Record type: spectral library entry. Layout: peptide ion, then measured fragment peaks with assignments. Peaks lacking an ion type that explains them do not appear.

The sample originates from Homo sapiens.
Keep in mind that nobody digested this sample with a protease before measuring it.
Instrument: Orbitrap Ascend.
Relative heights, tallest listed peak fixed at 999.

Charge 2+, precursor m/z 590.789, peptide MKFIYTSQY
120.081	590	imm. F
136.076	999	imm. Y
182.082	616	y(1)
260.143	159	b(2)
292.130	222	y(2)-H2O
293.114	284	y(2)-NH3
310.140	115	y(2)
380.147	131	y(3)-NH3
397.172	116	y(3)
407.210	150	b(3)
492.300	94	a(4)
520.297	239	b(4)
683.357	191	b(5)
871.432	123	b(7)
981.492	102	b(8)-H2O
999.498	249	b(8)
Chance of being right: 0.99

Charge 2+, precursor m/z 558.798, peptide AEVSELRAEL
132.102	41	y(1)
173.092	350	a(2)
187.108	25	int. VS
201.087	395	b(2)
243.134	44	y(2)-H2O
300.156	40	b(3)
458.760	28	y(8) 2+
488.285	74	y(4)
601.367	222	y(5)
730.410	206	y(6)
785.415	96	b(7)
799.426	56	y(7)-H2O
817.442	999	y(7)
916.511	709	y(8)
Chance of being right: 0.99